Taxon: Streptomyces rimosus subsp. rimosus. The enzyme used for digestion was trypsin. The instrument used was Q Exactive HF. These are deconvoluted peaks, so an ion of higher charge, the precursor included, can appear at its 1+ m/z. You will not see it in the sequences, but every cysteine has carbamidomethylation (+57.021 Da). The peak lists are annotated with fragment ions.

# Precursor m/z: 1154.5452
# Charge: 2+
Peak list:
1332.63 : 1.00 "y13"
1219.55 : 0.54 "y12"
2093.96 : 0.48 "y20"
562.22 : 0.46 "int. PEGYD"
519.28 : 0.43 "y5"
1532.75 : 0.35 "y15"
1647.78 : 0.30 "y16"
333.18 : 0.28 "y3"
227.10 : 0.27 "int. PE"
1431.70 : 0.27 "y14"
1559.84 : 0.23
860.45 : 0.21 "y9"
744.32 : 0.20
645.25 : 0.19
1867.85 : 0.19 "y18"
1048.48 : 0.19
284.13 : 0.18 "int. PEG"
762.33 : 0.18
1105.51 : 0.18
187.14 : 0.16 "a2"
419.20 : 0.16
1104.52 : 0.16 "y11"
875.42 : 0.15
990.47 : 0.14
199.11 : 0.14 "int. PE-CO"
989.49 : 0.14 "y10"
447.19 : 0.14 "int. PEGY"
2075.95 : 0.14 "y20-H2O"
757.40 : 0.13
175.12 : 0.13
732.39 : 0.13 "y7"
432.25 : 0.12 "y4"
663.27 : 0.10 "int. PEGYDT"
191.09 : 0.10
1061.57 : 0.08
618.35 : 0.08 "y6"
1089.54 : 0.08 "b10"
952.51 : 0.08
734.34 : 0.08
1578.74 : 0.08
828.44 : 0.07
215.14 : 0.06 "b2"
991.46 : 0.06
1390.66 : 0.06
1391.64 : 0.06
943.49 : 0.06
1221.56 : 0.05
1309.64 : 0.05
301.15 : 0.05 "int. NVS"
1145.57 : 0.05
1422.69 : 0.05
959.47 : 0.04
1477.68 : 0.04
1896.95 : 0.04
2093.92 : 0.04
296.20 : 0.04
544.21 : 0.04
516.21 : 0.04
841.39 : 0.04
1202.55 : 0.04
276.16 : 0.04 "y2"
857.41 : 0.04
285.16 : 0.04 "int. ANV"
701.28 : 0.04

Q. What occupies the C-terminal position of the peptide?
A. K = lysine.

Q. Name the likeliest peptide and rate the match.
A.
1. TLPEGYDTVIDDEGANVSVGEK - almost certain

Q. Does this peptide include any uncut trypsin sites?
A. Zero missed sites.

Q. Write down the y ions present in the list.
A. y2, y3, y4, y5, y6, y7, y9, y10, y11, y12, y13, y14, y15, y16, y18 and y20.